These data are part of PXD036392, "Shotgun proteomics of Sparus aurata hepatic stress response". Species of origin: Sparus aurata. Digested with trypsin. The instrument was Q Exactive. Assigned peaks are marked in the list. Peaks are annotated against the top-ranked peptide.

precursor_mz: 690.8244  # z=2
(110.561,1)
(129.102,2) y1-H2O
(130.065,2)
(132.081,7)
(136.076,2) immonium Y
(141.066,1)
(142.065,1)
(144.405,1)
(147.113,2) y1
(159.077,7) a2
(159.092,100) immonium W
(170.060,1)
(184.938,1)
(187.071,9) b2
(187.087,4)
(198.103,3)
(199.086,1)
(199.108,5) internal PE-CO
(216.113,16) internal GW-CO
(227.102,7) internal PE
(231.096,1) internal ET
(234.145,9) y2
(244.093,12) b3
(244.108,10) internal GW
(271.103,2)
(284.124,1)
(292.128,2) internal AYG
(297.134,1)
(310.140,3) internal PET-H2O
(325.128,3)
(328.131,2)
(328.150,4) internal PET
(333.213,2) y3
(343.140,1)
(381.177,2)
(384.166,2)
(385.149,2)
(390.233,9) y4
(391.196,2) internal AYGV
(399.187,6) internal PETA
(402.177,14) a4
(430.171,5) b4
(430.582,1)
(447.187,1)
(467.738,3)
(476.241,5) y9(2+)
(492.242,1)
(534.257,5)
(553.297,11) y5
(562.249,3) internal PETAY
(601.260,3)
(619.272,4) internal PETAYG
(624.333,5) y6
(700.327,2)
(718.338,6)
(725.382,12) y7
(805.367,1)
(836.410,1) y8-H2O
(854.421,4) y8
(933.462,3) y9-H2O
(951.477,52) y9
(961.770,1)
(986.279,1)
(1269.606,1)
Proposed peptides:
1. DAGWPETAYGVSK (0.99)
Chemical formula: C62H89N15O21
Error: -1.1 ppm
Intensity explained: 83%
Bonds covered: 11 of 12
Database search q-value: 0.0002
Neutral mass: 1379.634 Da
Stretches of unproven order: D1-A2